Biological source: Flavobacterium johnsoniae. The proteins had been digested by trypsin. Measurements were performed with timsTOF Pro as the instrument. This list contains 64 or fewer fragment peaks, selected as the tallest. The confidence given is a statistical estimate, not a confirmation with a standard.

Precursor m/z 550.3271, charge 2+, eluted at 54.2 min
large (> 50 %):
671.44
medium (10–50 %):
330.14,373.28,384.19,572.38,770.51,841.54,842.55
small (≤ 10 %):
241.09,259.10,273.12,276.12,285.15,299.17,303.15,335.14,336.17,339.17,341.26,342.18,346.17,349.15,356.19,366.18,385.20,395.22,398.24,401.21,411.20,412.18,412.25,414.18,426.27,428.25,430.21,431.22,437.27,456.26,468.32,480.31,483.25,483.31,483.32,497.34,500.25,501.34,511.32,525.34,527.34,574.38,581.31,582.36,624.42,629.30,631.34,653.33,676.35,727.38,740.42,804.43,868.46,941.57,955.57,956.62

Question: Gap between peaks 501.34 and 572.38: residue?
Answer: The separation is 71.04, consistent with alanine (A) at residue mass 71.04.

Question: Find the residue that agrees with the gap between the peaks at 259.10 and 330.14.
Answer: They sit 71.04 apart, and that matches alanine (A) (residue mass 71.04).

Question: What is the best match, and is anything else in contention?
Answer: GSNAVVAQLIK
Chance of being right: 0.99

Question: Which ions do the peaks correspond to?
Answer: 671.44 (y6), 770.51 (y7), 572.38 (y5), 330.14 (b4), 841.54 (y8), 373.28 (y3), 412.18 (b5-NH3), 241.09 (b3-H2O), 273.12 (int SNA), 259.10 (b3), 285.15 (int NAV), 426.27 (int AQLI), 411.20 (b5-H2O), 501.34 (y4), 412.25 (int VAQL), 483.32 (y4-H2O), 581.31 (b7-H2O), 727.38 (b8)